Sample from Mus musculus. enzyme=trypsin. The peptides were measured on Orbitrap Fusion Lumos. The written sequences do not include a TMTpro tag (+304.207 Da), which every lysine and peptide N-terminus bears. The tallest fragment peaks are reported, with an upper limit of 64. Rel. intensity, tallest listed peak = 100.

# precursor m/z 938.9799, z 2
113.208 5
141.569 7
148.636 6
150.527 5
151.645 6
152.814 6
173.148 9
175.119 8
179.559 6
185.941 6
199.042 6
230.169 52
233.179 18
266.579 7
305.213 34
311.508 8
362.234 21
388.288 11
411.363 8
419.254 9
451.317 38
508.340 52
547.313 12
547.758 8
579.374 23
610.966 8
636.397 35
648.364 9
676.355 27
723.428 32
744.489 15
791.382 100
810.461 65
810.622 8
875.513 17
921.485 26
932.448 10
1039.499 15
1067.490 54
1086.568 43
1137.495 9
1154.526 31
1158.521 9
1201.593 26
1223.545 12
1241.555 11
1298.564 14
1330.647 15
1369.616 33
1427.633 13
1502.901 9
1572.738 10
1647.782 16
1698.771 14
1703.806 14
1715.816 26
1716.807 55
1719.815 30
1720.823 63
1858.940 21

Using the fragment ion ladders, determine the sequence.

Neutral precursor mass: 1875.945 Da, from m/z 938.9799 at charge 2+.

y ions, from the C-terminus, starting at water plus a proton (19.018):
y1 451.317: +432.299 = K(+304.21)
y2 508.340: +57.023 = G
y3 579.374: +71.034 = A
y4 636.397: +57.023 = G
y5 723.428: +87.031 = S
y6 810.461: +87.033 = S
y8 1086.568: +276.107 = maybe E + F; order not shown
y9 1201.593: +115.025 = D
y10 1330.647: +129.054 = E
How far from the last y ion to MH+? 546.31 = maybe N + Q, after taking off the terminal +304.21; order not shown

b ladder as read from the N-terminus, with a proton (1.007) as the base:
b1 362.234: +361.227 = G with the terminal +304.21
b2 419.254: +57.020 = G
b3 547.313: +128.059 = Q
b4 676.355: +129.042 = E
b5 791.382: +115.027 = D
b7 1067.490: +276.108 = maybe E + F; order not shown
b8 1154.526: +87.036 = S
b9 1241.555: +87.029 = S
b10 1298.564: +57.009 = G
b11 1369.616: +71.052 = A
From the last b ion up to MH+ less water: 489.33 = maybe G + K(+304.21); order not shown

Together the steps give GGQED<276.108>SSGAGK, with each open stretch written as its mass.

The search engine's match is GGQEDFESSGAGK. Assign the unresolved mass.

The gap of 276.108 is FE, calculated 276.111.
Its calculated mass is 1875.946 Da, and the precursor gives 1875.945.

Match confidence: almost certain, 99%
Identified fragments: 305.213 = intact tag; 362.234 = b1+; 419.254 = b2+; 451.317 = y1+; 508.340 = y2+; 547.313 = b3+; 579.374 = y3+; 636.397 = y4+; 648.364 = a4+; 676.355 = b4+; 723.428 = y5+; 791.382 = b5+; 810.461 = y6+; 921.485 = y7-H2O+; 1039.499 = a7+; 1067.490 = b7+; 1086.568 = y8+; 1137.495 = b8-NH3+; 1154.526 = b8+; 1201.593 = y9+; 1223.545 = b9-H2O+; 1241.555 = b9+; 1298.564 = b10+; 1330.647 = y10+; 1369.616 = b11+